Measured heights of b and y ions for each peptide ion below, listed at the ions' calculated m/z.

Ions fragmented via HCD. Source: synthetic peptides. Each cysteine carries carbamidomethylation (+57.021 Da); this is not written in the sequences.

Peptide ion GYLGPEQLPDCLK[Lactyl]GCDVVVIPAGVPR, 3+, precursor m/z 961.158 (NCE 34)
596.352 100 "y6"
808.504 65 "y8"
907.572 56 "y9"
709.436 35 "y7"
858.436 20 "b8"
272.172 15 "y2"
1006.641 13 "y10"
1121.668 10 "y11"
745.352 10 "b7"
298.679 8 "y6(2+)"
428.262 7 "y4"
499.299 6 "y5"
221.092 6 "b2"
1338.720 5 "y13"
1600.768 4 "b14"
175.119 4 "y1"
334.176 4 "b3"
391.198 3 "b4"
617.293 2 "b6"
1070.515 1 "b10"
371.240 1 "y3"

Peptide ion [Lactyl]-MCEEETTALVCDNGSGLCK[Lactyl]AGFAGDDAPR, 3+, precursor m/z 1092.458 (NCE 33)
905.411 100 "y9"
343.209 71 "y3"
976.448 70 "y10"
630.284 53 "y6"
701.321 53 "y7"
272.172 44 "y2"
458.236 40 "y4"
848.390 22 "y8"
1176.564 20 "y11"
175.119 15 "y1"
573.263 8 "y5"

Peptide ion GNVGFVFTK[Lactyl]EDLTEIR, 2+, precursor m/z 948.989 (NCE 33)
1323.679 100 "y10"
1176.611 54 "y9"
1422.747 44 "y11"
1075.563 28 "y8"
172.072 27 "b2"
631.377 26 "y5"
875.447 25 "y7"
288.203 20 "y2"
746.404 16 "y6"
1626.837 16 "y13"
175.119 14 "y1"
475.230 13 "b5"
271.140 10 "b3"
1569.816 10 "y12"
328.162 9 "b4"
518.293 9 "y4"
417.246 5 "y3"
574.298 4 "b6"
662.343 2 "y10(2+)"
721.367 2 "b7"
822.414 1 "b8"
538.285 1 "y8(2+)"
805.391 1 "b14(2+)"
588.809 1 "y9(2+)"

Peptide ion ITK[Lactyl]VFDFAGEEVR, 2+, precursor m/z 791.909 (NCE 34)
684.843 100 "y11(2+)"
1069.495 93 "y9"
1168.563 47 "y10"
807.400 36 "y7"
922.427 34 "y8"
175.119 26 "y1"
1368.679 15 "y11"
660.331 14 "y6"
589.294 13 "y5"
415.255 10 "b3"
274.187 10 "y2"
215.139 8 "b2"
403.230 4 "y3"
514.324 3 "b4"
1469.727 2 "y12"

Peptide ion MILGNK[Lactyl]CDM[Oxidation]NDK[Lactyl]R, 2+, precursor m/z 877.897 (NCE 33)
375.235 100 "y2"
245.132 85 "b2"
175.119 33 "y1"
866.367 32 "y6"
751.340 26 "y5"
604.305 21 "y4"
490.262 13 "y3"
358.216 10 "b3"
1397.578 10 "y10"
729.396 7 "b6"
415.237 5 "b4"
529.280 4 "b5"
1380.559 2 "b11"